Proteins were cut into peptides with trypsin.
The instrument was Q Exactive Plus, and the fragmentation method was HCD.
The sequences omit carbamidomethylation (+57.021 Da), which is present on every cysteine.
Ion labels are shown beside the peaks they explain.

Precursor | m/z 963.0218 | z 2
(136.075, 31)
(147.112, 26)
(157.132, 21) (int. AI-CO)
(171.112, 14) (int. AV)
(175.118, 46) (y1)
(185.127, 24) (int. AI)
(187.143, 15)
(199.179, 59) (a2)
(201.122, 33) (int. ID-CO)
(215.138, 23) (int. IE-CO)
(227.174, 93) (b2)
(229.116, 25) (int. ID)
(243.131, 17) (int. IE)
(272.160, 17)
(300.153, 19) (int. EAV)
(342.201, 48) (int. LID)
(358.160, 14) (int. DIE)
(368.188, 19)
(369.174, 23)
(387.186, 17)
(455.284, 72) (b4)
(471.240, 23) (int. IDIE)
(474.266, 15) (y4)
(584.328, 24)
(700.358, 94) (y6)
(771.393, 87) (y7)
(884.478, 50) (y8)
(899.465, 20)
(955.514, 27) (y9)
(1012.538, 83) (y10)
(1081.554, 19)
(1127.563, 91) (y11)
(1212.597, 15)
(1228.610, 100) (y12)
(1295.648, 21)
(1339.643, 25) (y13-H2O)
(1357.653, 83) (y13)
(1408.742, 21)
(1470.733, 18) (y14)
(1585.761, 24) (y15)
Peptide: LLIDIETN(+0.98)GAIAPEEAVR (90%)
Modifications: deamidation on N8
Chemical formula: C84H141N21O30
Calculated monoisotopic mass: 1924.0153 Da
Share of listed intensity explained: 82%
Bonds covered: 13 of 17
Measured neutral mass: 1924.029 Da
Residues the ladder does not order: P13-E14, E15-V17